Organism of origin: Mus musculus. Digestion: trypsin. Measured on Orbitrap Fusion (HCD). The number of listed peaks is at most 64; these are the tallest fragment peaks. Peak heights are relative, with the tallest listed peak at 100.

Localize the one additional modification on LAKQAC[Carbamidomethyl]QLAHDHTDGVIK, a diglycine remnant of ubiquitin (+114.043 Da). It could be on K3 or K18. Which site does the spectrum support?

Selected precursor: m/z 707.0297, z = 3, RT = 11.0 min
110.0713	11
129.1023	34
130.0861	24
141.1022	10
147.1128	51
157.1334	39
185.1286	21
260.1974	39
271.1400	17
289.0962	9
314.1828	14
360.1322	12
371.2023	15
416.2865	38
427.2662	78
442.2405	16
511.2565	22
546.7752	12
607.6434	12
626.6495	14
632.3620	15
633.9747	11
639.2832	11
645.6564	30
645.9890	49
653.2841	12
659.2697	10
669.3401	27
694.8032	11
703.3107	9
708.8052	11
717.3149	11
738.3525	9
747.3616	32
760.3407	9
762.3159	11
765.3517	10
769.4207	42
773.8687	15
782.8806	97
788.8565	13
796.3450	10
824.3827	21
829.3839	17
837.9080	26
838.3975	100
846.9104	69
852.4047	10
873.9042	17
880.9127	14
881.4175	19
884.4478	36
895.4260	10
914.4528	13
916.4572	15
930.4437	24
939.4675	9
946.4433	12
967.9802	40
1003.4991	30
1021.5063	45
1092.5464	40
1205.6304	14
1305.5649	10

Assigned site K3: LAK[GG]QAC[Carbamidomethyl]QLAHDHTDGVIK. The site that agrees with b3 at 427.2662, y14++ at 782.8806 and y15++ at 846.9104 is K3 and not K18.

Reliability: almost certain
Assignments:
110.0713 immonium H
129.1023 y1-H2O
130.0861 y1-NH3
147.1128 y1
157.1334 a2
185.1286 b2
260.1974 y2
289.0962 int(C[Carbamidomethyl]Q)
314.1828 int(AK[GG])
360.1322 int(QAC[Carbamidomethyl])
371.2023 int(K[GG]Q)
416.2865 y4
427.2662 b3
442.2405 int(AK[GG]Q)
511.2565 y9++
546.7752 y10++
632.3620 y6
645.6564 y16+++
645.9890 y16+++ isotope
738.3525 y13-H2O++
747.3616 y13++
769.4207 y7
773.8687 y14-H2O++
782.8806 y14++
837.9080 y15-H2O++
838.3975 y15-NH3++
846.9104 y15++
852.4047 b14++
880.9127 b15++
881.4175 b15++ isotope
884.4478 y8
914.4528 b7
930.4437 b16++
967.9802 y16++
1003.4991 y17++
1021.5063 y9
1092.5464 y10
1205.6304 y11